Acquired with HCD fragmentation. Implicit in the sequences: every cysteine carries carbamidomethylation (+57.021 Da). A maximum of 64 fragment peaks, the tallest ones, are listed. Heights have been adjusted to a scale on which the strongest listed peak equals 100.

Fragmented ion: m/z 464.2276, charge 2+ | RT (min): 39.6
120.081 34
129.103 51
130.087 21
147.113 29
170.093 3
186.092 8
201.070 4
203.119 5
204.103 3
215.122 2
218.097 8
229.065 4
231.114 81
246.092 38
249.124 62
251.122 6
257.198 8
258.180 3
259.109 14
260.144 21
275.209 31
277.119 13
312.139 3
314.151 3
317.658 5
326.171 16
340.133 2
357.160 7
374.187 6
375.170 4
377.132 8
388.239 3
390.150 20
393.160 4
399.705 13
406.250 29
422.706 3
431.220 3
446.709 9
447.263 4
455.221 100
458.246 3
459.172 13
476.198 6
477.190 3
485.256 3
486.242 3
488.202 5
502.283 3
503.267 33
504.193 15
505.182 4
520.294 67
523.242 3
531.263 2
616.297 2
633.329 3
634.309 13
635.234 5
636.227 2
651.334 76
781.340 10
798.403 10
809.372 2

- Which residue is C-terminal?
  Lysine, written K.

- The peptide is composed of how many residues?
  Its length is 7 residues.

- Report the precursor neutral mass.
  926.441 Da, obtained as 2 × (m/z − 1.00728).

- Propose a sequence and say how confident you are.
  EFMNMKK [99%]

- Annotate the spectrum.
  455.221 precursor-H2O²⁺
651.334 y5
520.294 y4
249.124 a2
129.103 y1-H2O
246.092 internal-MN
120.081 imm F
503.267 y4-NH3
275.209 y2
147.113 y1
406.250 y3
130.087 y1-NH3
260.144 internal-MK
390.150 b3-H2O
326.171 y5²⁺
504.193 b4-H2O
259.109 b2-H2O
277.119 b2
399.705 y6²⁺
634.309 y5-NH3
798.403 y6
781.340 b6
377.132 internal-MNM
257.198 y2-H2O
218.097 internal-MN-CO
374.187 internal-NMK
635.234 b5-H2O
317.658 y5-NH3²⁺
505.182 b4-NH3
393.160 internal-FMN
502.283 y4-H2O
258.180 y2-NH3
388.239 y3-H2O

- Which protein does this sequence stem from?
  Probable methyltransferase-like protein 25 (METTL25, Q8N6Q8), residues 149 to 155.

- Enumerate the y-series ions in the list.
  y1, y2, y3, y4, y5 and y6.

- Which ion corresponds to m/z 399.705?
  m/z 399.705 is labelled y6²⁺, which refers to the last 6 residues (FMNMKK), charge 2+.